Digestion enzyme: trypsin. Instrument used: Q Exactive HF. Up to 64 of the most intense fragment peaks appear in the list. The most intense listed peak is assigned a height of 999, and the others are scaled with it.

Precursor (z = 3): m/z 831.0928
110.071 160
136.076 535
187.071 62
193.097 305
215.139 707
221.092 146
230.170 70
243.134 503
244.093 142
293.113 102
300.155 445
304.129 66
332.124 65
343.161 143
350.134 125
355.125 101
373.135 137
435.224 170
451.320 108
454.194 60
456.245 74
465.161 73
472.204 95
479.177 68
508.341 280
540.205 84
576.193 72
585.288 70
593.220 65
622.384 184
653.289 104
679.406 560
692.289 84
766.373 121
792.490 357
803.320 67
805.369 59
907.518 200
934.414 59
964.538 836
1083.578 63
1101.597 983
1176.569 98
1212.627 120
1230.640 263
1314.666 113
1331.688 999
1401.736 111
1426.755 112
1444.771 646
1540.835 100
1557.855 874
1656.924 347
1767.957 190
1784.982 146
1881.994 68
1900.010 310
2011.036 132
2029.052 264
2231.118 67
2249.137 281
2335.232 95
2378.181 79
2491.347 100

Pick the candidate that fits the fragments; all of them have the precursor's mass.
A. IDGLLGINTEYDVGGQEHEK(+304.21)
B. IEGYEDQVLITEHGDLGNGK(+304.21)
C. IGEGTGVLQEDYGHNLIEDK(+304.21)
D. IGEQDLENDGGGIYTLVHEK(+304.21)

B: IEGYEDQVLITEHGDLGNGK(+304.21). The b and y ions that match come to 2 for A, 21 for B, 3 for C and 3 for D.

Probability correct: 99%
Interpreted peaks: 451.320: y1 +K(+304.21) | 508.341: y2 +G | 622.384: y3 +N | 679.406: y4 +G | 792.490: y5 +L | 907.518: y6 +D | 964.538: y7 +G | 1101.597: y8 +H | 1230.640: y9 +E | 1331.688: y10 +T | 1444.771: y11 +I | 1557.855: y12 +L | 1656.924: y13 +V | 1784.982: y14 +Q | 1900.010: y15 +D | 2029.052: y16 +E | 2249.137: y18 +GY | 2378.181: y19 +E | 243.134: b2 +IE | 300.155: b3 +G | 934.414: b8 | 1083.578: y8-H2O | 1212.627: y9-H2O | 1314.666: y10-NH3 | 1426.755: y11-H2O | 1540.835: y12-NH3 | 1767.957: y14-NH3 | 1881.994: y15-H2O | 2011.036: y16-H2O | 2231.118: y18-H2O | 215.139: a2 | 187.071: internal EG | 193.097: internal GY-CO | 221.092: internal GY | 244.093: internal DQ | 293.113: internal YE | 332.124: internal EGY-H2O | 343.161: internal DQV | 350.134: internal EGY | 355.125: internal EDQ-H2O | 373.135: internal EDQ | 456.245: internal DQVL | 465.161: internal GYED | 472.204: internal EDQV | 479.177: internal EGYE | 110.071: immonium H | 136.076: immonium Y